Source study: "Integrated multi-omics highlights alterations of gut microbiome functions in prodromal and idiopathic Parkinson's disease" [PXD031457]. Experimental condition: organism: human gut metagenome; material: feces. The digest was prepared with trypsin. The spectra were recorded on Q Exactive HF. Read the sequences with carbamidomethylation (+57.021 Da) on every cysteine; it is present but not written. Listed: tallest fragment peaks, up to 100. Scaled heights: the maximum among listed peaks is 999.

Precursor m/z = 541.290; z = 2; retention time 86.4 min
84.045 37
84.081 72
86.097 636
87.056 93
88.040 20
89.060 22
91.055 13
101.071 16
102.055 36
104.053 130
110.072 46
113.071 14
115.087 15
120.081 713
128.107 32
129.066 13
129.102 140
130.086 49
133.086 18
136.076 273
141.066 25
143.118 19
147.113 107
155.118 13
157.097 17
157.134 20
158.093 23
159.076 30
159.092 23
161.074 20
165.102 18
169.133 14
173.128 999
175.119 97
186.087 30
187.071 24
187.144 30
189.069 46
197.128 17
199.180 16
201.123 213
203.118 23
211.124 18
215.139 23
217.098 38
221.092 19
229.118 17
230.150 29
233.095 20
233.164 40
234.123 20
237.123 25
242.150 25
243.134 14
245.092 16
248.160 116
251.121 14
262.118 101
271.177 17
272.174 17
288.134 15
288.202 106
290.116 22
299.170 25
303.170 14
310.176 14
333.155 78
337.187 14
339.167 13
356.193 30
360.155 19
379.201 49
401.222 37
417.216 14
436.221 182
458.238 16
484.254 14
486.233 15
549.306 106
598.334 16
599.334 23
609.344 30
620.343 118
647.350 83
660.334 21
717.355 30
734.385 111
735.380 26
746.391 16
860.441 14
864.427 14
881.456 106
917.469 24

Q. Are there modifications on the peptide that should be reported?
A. No, none to report.

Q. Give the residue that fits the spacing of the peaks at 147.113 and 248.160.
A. The spacing comes out at 101.047. That corresponds to threonine (T), residue mass 101.048.

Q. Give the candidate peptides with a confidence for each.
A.
1. SLFNALGMTK [99%]

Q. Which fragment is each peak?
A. 173.128 a(2), 120.081 Imm-F, 86.097 Imm-L/I, 201.123 b(2), 436.221 y(4), 129.102 y(1)-18, 104.053 Imm-M, 620.343 y(6), 248.160 y(2), 734.385 y(7), 147.113 y(1), 881.456 y(8), 549.306 y(5), 262.118 internal-FN, 87.056 Imm-N, 333.155 internal-FNA, 84.081 Imm-K-17, 379.201 y(3), 130.086 y(1)-17, 189.069 internal-GM, 717.355 y(7)-17, 356.193 internal-NALG, 186.087 internal-NA, 230.150 y(2)-18, 242.150 internal-ALG, 299.170 internal-NAL, 158.093 internal-NA-28, 290.116 internal-GMT, 233.095 internal-MT, 161.074 internal-GM-28, 234.123 internal-FN-28, 864.427 y(8)-17

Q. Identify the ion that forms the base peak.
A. At m/z 173.128 the ion is a(2), which denotes the first 2 residues (SL), charge 1+, minus CO.

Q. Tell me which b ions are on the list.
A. b2.

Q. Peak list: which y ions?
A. y1, y2, y3, y4, y5, y6, y7 and y8.

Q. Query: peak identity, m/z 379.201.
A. The signal at m/z 379.201 is annotated y(3): the last 3 residues (MTK), charge 1+.